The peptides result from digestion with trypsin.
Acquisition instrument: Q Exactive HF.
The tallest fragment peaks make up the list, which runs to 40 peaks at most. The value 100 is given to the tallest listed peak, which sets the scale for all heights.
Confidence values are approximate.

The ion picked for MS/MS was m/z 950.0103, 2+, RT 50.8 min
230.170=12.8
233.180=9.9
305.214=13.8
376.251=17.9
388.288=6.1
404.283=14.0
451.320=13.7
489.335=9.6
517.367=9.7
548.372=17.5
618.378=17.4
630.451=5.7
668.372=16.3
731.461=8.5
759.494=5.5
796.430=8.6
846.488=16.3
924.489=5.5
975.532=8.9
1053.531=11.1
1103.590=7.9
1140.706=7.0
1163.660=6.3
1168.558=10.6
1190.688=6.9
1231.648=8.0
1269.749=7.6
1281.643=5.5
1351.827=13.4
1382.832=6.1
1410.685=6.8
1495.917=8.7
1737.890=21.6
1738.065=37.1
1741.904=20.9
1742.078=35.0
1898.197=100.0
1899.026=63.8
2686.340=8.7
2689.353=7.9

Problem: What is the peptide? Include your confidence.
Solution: [+304.2071]-AIEIDEQQGC[+57.0215]K[+304.2071]
Probability correct: 99%
Alternatives: nothing close

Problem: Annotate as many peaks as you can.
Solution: intact tag 305.214 | b_1 376.251 | y_1 451.320 | b_2 489.335 | b_3 618.378 | y_3 668.372 | b_4 731.461 | y_4 796.430 | b_5 846.488 | y_5 924.489 | b_6 975.532 | y_6 1053.531 | b_7 1103.590 | y_7 1168.558 | b_8 1231.648 | y_8 1281.643 | y_9 1410.685

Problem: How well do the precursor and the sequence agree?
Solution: By calculation the m/z is 950.0105, which means an error of -0.2 ppm.

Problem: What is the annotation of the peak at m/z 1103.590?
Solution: At m/z 1103.590 the ion is b_7, which denotes the first 7 residues (AIEIDEQ), charge 1+.